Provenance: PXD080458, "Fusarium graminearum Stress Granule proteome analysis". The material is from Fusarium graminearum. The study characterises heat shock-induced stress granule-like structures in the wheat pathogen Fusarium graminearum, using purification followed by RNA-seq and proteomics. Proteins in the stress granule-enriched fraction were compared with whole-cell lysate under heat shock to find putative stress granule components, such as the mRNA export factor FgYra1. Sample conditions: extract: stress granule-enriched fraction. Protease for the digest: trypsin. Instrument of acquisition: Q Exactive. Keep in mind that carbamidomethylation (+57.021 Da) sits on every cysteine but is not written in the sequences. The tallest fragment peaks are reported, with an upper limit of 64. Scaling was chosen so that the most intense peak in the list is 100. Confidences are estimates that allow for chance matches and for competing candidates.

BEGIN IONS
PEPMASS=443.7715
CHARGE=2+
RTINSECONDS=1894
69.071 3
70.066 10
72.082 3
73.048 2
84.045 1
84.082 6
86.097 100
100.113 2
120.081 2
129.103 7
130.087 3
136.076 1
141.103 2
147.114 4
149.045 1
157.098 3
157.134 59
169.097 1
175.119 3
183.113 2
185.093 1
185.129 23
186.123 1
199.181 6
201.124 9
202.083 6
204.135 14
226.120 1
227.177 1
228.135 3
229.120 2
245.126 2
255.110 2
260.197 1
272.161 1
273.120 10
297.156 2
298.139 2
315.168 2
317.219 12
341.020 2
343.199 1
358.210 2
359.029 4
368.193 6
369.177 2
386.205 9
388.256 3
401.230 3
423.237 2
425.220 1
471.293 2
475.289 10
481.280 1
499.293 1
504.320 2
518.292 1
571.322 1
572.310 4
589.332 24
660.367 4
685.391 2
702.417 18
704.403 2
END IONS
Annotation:
147.114	y1
204.135	y2
317.219	y3
388.256	y4
475.289	y5
589.332	y6
702.417	y7
185.129	b2
499.293	b5
129.103	y1-H2O
130.087	y1-NH3
186.123	y2-H2O
571.322	y6-H2O
572.310	y6-NH3
685.391	y7-NH3
343.199	y7-NH3^2
481.280	b5-H2O
157.134	a2
471.293	a5
199.181	int. LI-CO
202.083	int. NS
227.177	int. LI
228.135	int. IN
255.110	int. NSA-H2O
272.161	int. SAI
273.120	int. NSA
297.156	int. INS-H2O
315.168	int. INS
386.205	int. INSA
84.082	imm K-NH3
86.097	imm L/I
Hits:
1. ALINSAIGK, 0.99
Mods: none; Molecular formula: C39H71N11O12; Bonds covered: 7 of 8; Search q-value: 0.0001; Measured neutral mass: 885.528 Da